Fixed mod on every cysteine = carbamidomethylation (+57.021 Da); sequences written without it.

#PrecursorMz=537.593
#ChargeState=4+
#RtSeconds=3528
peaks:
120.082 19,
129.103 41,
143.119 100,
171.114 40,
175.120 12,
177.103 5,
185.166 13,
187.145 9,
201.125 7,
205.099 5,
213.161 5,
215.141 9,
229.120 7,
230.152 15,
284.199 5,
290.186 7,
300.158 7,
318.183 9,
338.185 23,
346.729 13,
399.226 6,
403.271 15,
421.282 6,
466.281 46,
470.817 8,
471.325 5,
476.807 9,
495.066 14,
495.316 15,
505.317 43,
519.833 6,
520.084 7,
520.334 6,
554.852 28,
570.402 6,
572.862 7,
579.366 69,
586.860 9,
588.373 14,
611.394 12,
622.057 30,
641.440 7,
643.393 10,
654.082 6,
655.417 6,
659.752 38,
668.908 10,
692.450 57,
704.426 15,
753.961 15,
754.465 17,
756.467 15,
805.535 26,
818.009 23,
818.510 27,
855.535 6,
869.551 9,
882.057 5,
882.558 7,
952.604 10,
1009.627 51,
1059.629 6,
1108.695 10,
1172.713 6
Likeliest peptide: AVITKKVADLVGFLLLKYR, probability 99%
Modifications: none | Matched intensity: 87% | Cleavages seen: 18 of 18 | Measured neutral mass: 2146.343 Da
Fragment annotation:
120.082: immonium F
143.119: a(2)
171.114: b(2)
175.120: y(1)
177.103: internal GF-CO
185.166: internal VI-CO
187.145: internal IT-CO
201.125: internal DL-CO
205.099: internal GF
213.161: internal VI
215.141: internal IT
229.120: internal DL
230.152: internal TK
284.199: b(3)
290.186: y(4)++
300.158: internal ADL
318.183: internal GFL
338.185: y(2)
346.729: y(5)++
399.226: internal VADL
403.271: y(6)++
466.281: y(3)
476.807: y(7)++
495.066: y(17)++++
495.316: y(17)++++ isotope
505.317: y(8)++
519.833: y(18)++++
520.084: y(18)++++ isotope
520.334: b(10)++
554.852: y(9)++
579.366: y(4)
588.373: y(15)+++
611.394: y(10)++
622.057: y(16)+++
641.440: b(6)
659.752: y(17)+++
668.908: y(11)++
692.450: y(5)
704.426: y(12)++
753.961: y(13)++
754.465: y(13)++ isotope
805.535: y(6)
818.009: y(14)++
818.510: y(14)++ isotope
882.057: y(15)++
882.558: y(15)++ isotope
952.604: y(7)
1009.627: y(8)
1108.695: y(9)

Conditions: Sample from Homo sapiens. Digest: trypsin. How were the ions fragmented? By HCD.